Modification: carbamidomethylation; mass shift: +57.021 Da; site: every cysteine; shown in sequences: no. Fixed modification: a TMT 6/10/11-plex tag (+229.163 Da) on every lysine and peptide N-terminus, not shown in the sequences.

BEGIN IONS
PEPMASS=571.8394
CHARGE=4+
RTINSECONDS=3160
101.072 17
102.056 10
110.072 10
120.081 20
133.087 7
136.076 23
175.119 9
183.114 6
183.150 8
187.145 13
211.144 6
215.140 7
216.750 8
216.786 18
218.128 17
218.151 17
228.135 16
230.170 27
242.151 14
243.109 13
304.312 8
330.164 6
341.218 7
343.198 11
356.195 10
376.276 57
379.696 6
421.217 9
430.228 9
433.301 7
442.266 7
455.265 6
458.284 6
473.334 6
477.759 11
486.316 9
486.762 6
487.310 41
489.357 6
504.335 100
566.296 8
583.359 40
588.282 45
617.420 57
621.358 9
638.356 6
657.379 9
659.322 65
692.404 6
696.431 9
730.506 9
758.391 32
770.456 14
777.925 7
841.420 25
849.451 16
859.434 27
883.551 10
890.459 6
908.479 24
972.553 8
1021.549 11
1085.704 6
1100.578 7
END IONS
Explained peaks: [(376.276, "y1 +K"), (504.335, "y2 +Q"), (617.420, "y3 +I"), (730.506, "y4 +L"), (1085.704, "y7 +LNQ"), (588.282, "b3 +END"), (659.322, "b4 +A"), (758.391, "b5 +V"), (859.434, "b6 +T"), (1100.578, "b8 +IQ"), (487.310, "y2-17"), (841.420, "b6-18"), (187.145, "internal TI-28"), (215.140, "internal TI"), (228.135, "internal QV"), (242.151, "internal IQ"), (243.109, "internal NQ"), (341.218, "internal IQV"), (343.198, "internal TIQ"), (356.195, "internal LNQ"), (442.266, "internal VTIQ"), (455.265, "internal QVLN"), (101.072, "imm(Q)"), (102.056, "imm(E)"), (230.170, "intact tag")]
First choice: ENDAVTIQVLNQLIQK, firm
PTMs: only the fixed ones; Calculated mass: 2283.3204 Da; Precursor error: +3.5 ppm; Backbone bonds with an ion: 10 of 15; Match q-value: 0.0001; Measured neutral mass: 2283.328 Da

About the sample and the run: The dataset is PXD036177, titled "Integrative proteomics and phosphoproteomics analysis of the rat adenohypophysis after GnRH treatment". The material is from Rattus norvegicus. Experimental condition: material: adenohypophysis; multiplexed conditions: negative control and GnRH (gonadorelin) treated. The digest was prepared with trypsin. The peptide ions were fragmented by HCD; the mass spectrometer was Q Exactive HF.